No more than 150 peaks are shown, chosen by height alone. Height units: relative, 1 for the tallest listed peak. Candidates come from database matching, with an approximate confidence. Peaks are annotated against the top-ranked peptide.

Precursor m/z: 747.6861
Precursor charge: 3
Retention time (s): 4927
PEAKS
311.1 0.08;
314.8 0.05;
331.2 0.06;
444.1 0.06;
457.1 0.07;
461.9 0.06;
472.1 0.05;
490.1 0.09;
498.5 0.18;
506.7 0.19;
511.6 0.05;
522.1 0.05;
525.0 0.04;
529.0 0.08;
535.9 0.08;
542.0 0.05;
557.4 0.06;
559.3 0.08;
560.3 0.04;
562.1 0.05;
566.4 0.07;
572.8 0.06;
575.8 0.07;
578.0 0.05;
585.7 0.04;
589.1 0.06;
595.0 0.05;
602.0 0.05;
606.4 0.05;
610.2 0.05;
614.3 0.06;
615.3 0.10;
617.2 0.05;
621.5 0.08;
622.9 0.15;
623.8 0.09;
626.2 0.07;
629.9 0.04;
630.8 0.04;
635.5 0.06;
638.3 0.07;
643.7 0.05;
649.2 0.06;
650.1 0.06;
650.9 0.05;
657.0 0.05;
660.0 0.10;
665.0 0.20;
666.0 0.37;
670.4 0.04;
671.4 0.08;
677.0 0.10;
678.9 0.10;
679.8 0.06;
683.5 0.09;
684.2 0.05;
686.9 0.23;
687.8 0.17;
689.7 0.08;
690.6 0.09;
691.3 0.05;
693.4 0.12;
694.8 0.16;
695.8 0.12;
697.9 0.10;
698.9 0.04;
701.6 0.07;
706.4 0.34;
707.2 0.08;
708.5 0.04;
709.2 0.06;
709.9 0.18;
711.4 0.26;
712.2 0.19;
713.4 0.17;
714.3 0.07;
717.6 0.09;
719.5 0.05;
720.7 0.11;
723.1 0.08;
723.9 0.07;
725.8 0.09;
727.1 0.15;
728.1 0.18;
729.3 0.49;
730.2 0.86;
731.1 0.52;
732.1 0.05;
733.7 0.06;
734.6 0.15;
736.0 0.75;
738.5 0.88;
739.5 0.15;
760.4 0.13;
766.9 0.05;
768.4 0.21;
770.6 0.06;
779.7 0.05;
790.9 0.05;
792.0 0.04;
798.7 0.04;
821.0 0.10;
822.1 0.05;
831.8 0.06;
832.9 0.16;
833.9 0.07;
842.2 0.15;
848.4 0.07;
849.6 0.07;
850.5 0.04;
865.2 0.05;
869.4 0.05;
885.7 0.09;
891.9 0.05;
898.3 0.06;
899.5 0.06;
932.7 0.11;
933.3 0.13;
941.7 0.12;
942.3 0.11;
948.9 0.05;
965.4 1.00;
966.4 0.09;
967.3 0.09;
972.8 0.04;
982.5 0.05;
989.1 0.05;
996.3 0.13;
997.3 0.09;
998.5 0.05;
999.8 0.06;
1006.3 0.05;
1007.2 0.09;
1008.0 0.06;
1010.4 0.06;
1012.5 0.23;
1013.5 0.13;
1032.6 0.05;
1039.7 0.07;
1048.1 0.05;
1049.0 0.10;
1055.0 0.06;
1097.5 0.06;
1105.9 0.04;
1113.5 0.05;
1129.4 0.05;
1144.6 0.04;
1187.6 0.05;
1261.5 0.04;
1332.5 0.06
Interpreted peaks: b6 559.3 | y10++ 622.9 | y5 683.5 | y11++ 686.9 | b7 706.4 | b13++ 736.0 | y12++ 768.4 | y13++ 842.2 | b8 869.4 | y7 899.5 | y15++ 942.3 | y8 996.3 | y8 isotope 997.3 | y9 1097.5 | b10 1144.6
Rank 1: STGISLFYQM(+15.99)TPESLEMYK
Certainty: 0.90
Could also be: STGISLFYQMTPESLEM(+15.99)YK, probability 0.10
The peaks do not settle the modification site.
Modified residues: oxidation on M10
Calculated mass: 2240.0381 Da
Share of listed intensity explained: 15%
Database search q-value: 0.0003
Observed mass: 2240.036 Da

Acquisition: Proteins were cut into peptides with trypsin. Fragmentation was carried out by CID. Expect fragment mass errors of up to 0.5 m/z.